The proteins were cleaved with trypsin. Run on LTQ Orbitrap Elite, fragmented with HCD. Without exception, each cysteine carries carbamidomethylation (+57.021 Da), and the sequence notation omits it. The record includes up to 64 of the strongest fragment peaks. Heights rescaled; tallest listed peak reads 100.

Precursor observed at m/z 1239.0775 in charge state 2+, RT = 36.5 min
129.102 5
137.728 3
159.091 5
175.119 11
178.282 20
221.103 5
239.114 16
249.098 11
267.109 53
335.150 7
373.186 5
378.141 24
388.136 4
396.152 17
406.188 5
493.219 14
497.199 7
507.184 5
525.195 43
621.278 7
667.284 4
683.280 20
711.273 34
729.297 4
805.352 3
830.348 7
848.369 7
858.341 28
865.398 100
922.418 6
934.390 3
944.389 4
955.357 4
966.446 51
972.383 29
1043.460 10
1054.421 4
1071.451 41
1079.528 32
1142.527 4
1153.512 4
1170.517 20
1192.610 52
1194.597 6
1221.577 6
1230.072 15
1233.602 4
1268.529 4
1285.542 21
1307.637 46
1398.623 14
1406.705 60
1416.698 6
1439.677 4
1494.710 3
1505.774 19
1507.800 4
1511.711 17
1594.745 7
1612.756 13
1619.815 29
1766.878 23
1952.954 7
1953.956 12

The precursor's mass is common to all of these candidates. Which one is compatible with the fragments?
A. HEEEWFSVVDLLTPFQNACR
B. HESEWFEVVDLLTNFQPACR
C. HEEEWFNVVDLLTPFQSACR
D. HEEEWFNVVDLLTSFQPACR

Option C. How many b and y ions does each candidate match? 11 for A, 4 for B, 27 for C and 25 for D.

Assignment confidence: near certain, 99%
Peak identities: 175.119: y1 +R, 335.150: y2 +C, 406.188: y3 +A, 493.219: y4 +S, 621.278: y5 +Q, 865.398: y7 +PF, 966.446: y8 +T, 1079.528: y9 +L, 1192.610: y10 +L, 1307.637: y11 +D, 1406.705: y12 +V, 1505.774: y13 +V, 1619.815: y14 +N, 1766.878: y15 +F, 1952.954: y16 +W, 267.109: b2 +HE, 396.152: b3 +E, 525.195: b4 +E, 711.273: b5 +W, 858.341: b6 +F, 972.383: b7 +N, 1071.451: b8 +V, 1170.517: b9 +V, 1285.542: b10 +D, 1398.623: b11 +L, 1511.711: b12 +L, 1612.756: b13 +T, 848.369: y7-NH3, 249.098: b2-H2O, 378.141: b3-H2O, 507.184: b4-H2O, 955.357: b7-NH3, 1054.421: b8-NH3, 1268.529: b10-NH3, 1594.745: b13-H2O, 239.114: a2, 497.199: a4, 683.280: a5, 830.348: a6, 944.389: a7, 1043.460: a8, 1142.527: a9, 1230.072: p-H2O²⁺, 373.186: internal PFQ, 388.136: internal EEE, 159.091: imm(W), 1953.956: y16 13C